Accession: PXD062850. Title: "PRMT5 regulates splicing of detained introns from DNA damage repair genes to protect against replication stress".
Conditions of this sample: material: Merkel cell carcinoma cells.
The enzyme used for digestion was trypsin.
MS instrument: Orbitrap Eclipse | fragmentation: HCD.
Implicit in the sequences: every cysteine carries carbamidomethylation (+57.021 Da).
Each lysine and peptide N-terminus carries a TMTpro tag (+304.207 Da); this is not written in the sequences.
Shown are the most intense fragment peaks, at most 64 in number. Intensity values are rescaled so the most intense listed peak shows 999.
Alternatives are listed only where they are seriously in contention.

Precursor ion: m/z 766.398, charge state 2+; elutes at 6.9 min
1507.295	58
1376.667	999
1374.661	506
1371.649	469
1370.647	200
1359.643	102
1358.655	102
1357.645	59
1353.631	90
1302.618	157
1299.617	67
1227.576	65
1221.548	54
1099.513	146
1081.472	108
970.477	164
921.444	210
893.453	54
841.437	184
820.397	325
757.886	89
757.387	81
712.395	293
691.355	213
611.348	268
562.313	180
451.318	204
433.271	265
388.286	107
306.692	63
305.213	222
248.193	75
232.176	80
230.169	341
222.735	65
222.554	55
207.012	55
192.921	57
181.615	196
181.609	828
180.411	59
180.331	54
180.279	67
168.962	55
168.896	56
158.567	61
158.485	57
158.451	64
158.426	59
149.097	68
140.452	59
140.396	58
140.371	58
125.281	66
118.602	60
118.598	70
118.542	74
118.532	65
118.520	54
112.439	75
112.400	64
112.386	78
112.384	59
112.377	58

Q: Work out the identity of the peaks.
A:
- y1, 451.318
- y2, 611.348
- y3, 712.395
- y4, 841.437
- y5, 970.477
- y6, 1099.513
- b1, 433.271
- b2, 562.313
- b3, 691.355
- b4, 820.397
- b5, 921.444
- b6, 1081.472
- a5, 893.453
- p-18^2, 757.387
- p-17^2, 757.886
- whole tag, 305.213

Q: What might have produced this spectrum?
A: QEEETCK (confidence 0.99)

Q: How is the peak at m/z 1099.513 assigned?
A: m/z 1099.513 is due to y6, that is, the last 6 residues (EEETCK), charge 1+.